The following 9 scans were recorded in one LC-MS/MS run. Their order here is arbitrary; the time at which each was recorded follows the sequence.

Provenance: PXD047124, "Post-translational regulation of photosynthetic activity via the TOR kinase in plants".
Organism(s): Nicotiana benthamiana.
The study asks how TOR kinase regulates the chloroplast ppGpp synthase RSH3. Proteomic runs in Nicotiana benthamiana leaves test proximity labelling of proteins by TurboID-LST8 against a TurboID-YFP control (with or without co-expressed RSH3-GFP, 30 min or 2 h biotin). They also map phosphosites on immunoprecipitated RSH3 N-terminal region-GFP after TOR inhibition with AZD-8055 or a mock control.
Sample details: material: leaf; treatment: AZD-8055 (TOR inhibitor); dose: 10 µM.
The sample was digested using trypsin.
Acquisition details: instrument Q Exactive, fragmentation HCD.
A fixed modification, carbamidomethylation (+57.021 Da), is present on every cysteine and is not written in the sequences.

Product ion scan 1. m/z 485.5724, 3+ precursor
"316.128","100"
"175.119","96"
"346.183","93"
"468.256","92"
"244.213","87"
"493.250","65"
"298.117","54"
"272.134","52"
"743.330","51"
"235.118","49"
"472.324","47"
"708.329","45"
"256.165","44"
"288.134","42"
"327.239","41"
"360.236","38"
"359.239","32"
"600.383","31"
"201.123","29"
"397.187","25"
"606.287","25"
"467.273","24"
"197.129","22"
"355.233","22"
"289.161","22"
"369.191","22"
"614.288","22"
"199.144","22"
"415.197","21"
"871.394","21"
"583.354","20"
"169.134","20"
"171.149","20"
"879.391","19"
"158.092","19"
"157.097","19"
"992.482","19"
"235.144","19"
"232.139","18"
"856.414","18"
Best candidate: LDPHIEEQFGGGR, 0.99
Peak annotations: y1-NH3 at 158.092; y1 at 175.119; a2 at 201.123; y2 at 232.139; y3-NH3 at 272.134; y3 at 289.161; y4 at 346.183; y5 at 493.250; int(PHIEE) at 606.287; y8 at 879.391; y9 at 992.482
Elution time: 21.5 minutes

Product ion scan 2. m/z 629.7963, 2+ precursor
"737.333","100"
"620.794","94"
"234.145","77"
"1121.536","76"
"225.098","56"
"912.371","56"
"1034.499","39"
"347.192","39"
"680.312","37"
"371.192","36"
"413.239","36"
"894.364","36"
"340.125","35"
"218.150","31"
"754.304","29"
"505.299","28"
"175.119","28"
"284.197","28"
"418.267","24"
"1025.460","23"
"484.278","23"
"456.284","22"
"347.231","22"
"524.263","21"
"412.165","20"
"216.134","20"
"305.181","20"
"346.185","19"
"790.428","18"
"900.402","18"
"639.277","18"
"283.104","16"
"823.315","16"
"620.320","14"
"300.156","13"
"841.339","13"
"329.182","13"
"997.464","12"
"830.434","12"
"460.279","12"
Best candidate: HSEDAVDSAISK, 0.99
Peak annotations: y2-H2O at 216.134; b2 at 225.098; y2 at 234.145; y3 at 347.231; b8-H2O++ at 412.165; y4 at 418.267; y5 at 505.299; y6 at 620.320; prec-H2O++ at 620.794; b6 at 639.277; b7 at 754.304; y8 at 790.428; b8-H2O at 823.315; b8 at 841.339; b9-H2O at 894.364; b9 at 912.371; a10 at 997.464; b10 at 1025.460; y10 at 1034.499; y11 at 1121.536
Elution time: 11.7 minutes

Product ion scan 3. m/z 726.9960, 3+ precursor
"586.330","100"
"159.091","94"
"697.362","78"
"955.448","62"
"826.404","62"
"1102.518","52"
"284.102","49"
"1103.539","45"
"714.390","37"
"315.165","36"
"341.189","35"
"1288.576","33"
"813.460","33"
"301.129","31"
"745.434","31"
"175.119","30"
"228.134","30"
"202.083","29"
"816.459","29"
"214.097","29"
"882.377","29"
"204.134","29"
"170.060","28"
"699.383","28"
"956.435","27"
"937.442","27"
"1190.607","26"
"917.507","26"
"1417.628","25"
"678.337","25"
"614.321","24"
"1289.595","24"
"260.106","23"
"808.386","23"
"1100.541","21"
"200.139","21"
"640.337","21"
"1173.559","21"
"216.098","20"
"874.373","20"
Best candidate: WNFSNLEDAFEEGGELHGK, 0.99
Peak annotations: immonium W at 159.091; int(NL-CO) at 200.139; int(SN) at 202.083; y2 at 204.134; int(NL) at 228.134; b2-NH3 at 284.102; b2 at 301.129; int(SNL) at 315.165; y3 at 341.189; y6 at 640.337; y7 at 697.362; y8-H2O at 808.386; y8 at 826.404; b7-NH3 at 874.373; y9-H2O at 937.442; y9 at 955.448; y10 at 1102.518; y11 at 1173.559; y12 at 1288.576; y13 at 1417.628
Elution time: 42.0 minutes

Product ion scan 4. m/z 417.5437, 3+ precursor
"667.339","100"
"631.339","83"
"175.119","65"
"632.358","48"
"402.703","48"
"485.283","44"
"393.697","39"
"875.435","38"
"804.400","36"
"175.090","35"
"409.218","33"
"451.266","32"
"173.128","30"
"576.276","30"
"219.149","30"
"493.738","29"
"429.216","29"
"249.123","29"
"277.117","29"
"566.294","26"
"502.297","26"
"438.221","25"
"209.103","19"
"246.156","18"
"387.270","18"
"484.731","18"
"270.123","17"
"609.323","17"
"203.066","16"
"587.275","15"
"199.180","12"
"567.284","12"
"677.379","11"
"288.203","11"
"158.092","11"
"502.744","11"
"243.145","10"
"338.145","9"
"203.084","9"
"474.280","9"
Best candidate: VFEAHTDYIR, 0.99
Peak annotations: y1-NH3 at 158.092; y1 at 175.119; int(AH) at 209.103; a2 at 219.149; int(FE-CO) at 249.123; int(FE) at 277.117; y2 at 288.203; int(EAH) at 338.145; y6-H2O++ at 393.697; y6++ at 402.703; b4-H2O at 429.216; y7++ at 438.221; y3 at 451.266; y8-H2O++ at 493.738; y8++ at 502.744; y4 at 566.294; y9++ at 576.276; y5 at 667.339; y6 at 804.400; y7 at 875.435
Elution time: 16.9 minutes

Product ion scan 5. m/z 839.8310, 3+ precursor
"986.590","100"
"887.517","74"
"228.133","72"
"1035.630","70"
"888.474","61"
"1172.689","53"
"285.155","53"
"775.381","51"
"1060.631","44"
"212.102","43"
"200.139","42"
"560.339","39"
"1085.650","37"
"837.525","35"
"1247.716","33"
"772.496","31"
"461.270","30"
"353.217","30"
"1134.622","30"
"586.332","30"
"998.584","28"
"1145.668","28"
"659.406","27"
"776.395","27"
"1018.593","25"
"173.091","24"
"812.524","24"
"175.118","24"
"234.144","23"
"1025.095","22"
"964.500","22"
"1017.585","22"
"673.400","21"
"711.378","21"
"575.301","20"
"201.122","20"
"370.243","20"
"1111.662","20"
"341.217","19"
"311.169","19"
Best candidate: LNGIALRVPTPNVSVVDLVVQVSK, 0.99
Peak annotations: a2 at 200.139; int(PN) at 212.102; b2 at 228.133; y2 at 234.144; b3 at 285.155; int(PNV) at 311.169; y4 at 461.270; y5 at 560.339; y6 at 659.406; b13++ at 673.400; y7 at 772.496; b8 at 837.525; y8 at 887.517; y9 at 986.590; b10-NH3 at 1018.593; y19++ at 1025.095; b10 at 1035.630; y20++ at 1060.631; y10 at 1085.650; y22++ at 1145.668; y11 at 1172.689
Elution time: 46.8 minutes

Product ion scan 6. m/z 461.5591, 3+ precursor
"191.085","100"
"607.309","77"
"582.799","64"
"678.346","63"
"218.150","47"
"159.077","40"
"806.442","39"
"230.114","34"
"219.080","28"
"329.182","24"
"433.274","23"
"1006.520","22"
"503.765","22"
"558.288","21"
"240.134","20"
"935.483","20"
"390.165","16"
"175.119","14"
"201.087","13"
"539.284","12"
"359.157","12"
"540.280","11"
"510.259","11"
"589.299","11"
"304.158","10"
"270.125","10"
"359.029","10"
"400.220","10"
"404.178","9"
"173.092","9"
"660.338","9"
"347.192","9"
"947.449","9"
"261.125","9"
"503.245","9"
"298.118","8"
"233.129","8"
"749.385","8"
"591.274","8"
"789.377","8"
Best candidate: SMSAAEKAPYEAK, 0.99
Peak annotations: int(SA) at 159.077; int(AE-CO) at 173.092; a2 at 191.085; int(AE) at 201.087; y2 at 218.150; b2 at 219.080; int(SAA) at 230.114; int(PY-CO) at 233.129; int(PY) at 261.125; y5++ at 304.158; y3-H2O at 329.182; y3 at 347.192; int(SAAE) at 359.157; int(PYE) at 390.165; int(AAEK) at 400.220; y9++ at 503.765; y4 at 510.259; y10++ at 539.284; y11++ at 582.799; y5-H2O at 589.299; y5 at 607.309; y6-H2O at 660.338; y6 at 678.346; y7 at 806.442; y8 at 935.483; y9 at 1006.520
Elution time: 12.1 minutes

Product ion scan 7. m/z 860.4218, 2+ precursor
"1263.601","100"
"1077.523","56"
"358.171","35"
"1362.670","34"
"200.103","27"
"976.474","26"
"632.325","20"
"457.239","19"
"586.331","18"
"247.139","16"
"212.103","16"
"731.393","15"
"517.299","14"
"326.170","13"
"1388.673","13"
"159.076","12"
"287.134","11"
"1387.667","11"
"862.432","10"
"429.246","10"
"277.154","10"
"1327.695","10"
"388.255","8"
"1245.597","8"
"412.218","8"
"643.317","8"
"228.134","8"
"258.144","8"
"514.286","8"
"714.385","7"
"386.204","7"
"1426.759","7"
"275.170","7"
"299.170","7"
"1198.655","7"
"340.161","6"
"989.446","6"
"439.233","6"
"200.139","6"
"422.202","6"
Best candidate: ASAQVWTNMVDEIQK, 0.99
Peak annotations: b2 at 159.076; int(AQ) at 200.103; int(QV-CO) at 200.139; b3-H2O at 212.103; int(QV) at 228.134; y2-NH3 at 258.144; y2 at 275.170; int(SAQ) at 287.134; int(AQV) at 299.170; b4-H2O at 340.161; b4 at 358.171; int(SAQV) at 386.204; y3 at 388.255; a5 at 429.246; b5-H2O at 439.233; b5 at 457.239; y4 at 517.299; y5 at 632.325; b6 at 643.317; y6 at 731.393; y7 at 862.432; y8 at 976.474; b9 at 989.446; y9 at 1077.523; y10-H2O at 1245.597; y10 at 1263.601; y11 at 1362.670
Elution time: 36.1 minutes

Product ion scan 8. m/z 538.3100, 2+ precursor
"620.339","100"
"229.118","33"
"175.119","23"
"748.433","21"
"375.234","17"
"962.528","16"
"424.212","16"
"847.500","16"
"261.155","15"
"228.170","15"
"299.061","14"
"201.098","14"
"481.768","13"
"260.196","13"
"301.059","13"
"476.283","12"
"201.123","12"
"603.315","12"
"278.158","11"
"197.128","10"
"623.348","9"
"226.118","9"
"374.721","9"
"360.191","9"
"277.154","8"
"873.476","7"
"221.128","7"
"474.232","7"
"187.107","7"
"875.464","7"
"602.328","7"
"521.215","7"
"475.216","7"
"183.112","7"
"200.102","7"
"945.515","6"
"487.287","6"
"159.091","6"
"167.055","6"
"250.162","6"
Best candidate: IDVKPVYNK, 0.99
Peak annotations: int(PV) at 197.128; a2 at 201.123; int(VK) at 228.170; b2 at 229.118; y2 at 261.155; int(PVY) at 360.191; y6++ at 374.721; int(PVYN) at 474.232; y8++ at 481.768; y5-NH3 at 603.315; y5 at 620.339; y6 at 748.433; y7 at 847.500; y8 at 962.528
Elution time: 13.0 minutes

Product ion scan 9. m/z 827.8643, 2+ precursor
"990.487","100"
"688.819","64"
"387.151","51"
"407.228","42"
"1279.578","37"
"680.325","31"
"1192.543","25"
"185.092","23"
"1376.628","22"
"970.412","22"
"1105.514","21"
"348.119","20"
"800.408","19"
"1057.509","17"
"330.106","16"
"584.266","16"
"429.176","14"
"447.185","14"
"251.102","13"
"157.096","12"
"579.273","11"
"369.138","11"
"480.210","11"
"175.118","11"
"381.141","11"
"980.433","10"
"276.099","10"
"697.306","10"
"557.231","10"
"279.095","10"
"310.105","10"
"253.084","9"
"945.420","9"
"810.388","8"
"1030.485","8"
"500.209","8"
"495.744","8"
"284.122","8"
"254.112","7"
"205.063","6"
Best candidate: YDPSSDPNVTGDPYK, 0.99
Peak annotations: int(PS-CO) at 157.096; int(PS) at 185.092; a2 at 251.102; b2 at 279.095; int(DPSS) at 387.151; y3 at 407.228; y9++ at 495.744; y5 at 579.273; int(PNVTGD) at 584.266; y6 at 680.325; y13++ at 688.819; y9 at 990.487; y10 at 1105.514; y11 at 1192.543; y12 at 1279.578; y13 at 1376.628
Elution time: 20.4 minutes